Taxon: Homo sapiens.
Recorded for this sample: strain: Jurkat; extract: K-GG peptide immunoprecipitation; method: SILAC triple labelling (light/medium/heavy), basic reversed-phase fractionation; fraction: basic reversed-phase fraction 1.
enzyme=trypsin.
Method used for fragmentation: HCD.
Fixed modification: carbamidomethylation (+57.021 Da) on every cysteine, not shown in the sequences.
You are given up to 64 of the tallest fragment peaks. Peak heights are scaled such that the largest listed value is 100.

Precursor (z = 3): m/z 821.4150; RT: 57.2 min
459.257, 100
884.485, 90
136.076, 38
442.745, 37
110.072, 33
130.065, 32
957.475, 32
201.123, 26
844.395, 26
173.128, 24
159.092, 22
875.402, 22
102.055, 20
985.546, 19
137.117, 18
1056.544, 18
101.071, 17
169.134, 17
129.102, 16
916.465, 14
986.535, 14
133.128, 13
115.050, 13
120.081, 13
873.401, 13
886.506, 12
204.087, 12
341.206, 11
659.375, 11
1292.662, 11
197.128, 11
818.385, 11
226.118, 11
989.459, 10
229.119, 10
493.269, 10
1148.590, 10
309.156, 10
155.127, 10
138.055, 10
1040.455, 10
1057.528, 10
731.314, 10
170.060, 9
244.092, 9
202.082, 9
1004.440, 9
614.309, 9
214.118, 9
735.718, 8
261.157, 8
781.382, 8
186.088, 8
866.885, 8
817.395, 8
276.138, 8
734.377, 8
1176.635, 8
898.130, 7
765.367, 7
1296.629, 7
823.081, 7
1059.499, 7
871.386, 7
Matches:
- M[+15.9949]KYYELIVNGSYTPQTVPTGGK (very strong, 99%)
Modifications: oxidation on M1
Calculated monoisotopic mass: 2461.2199 Da
Share of listed intensity explained: 58%
From protein: Histone-lysine N-methyltransferase SETD1A (SETD1A, O15047)
Taxon: Homo sapiens
Peak assignments: 459.257 is y5, 884.485 is y9, 136.076 is imm(Y), 442.745 is y9^2, 957.475 is b7, 201.123 is internal TV, 844.395 is b6, 173.128 is internal TV-28, 102.055 is imm(E), 985.546 is y10, 1056.544 is b8, 101.071 is imm(Q), 169.134 is internal VP-28, 129.102 is y1-18, 115.050 is internal GG, 659.375 is y7, 1292.662 is y13, 197.128 is internal VP, 226.118 is internal PQ, 493.269 is y10^2, 1148.590 is y11, 731.314 is b5, 614.309 is b10^2, 214.118 is internal VN, 261.157 is y3, 276.138 is b2, 1296.629 is b11-18